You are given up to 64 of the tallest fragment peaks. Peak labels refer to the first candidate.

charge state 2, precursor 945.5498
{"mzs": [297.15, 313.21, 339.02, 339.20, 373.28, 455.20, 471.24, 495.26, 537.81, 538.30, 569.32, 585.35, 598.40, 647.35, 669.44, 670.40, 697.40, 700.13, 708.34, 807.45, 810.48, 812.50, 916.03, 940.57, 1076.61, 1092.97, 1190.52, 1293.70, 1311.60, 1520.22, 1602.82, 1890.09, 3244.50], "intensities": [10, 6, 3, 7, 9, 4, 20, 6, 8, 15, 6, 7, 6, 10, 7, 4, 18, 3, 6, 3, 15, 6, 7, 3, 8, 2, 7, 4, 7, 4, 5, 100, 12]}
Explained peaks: 373.28 (y3 +LLK) | 598.40 (y5 +PQ) | 669.44 (y6 +A) | 471.24 (b5) | 697.40 (b7 +II) | 810.48 (b8 +I) | 537.81 (b10^2 +TY) | 807.45 (b15-NH3^2)
Leading candidate: RAGADIIITYFAPQLLK (90%)
Calculated mass: 1889.0775 Da | Precursor error: +4.0 ppm | Intensity explained: 25% | Cleavages seen: 7 of 16 | From protein: Delta-aminolevulinic acid dehydratase (Alad, P10518) | Organism: Mus musculus

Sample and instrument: The biological material was derived from Mus musculus. Sample details: material: sperm from caudal epididymis; time: 8 weeks old; multiplexed genotypes: Tmem232 knockout and wild type. Digestion protease: trypsin. MS used: timsTOF Pro. The peak lists were processed by MaxQuant, which moves fragments of known charge to their 1+ m/z.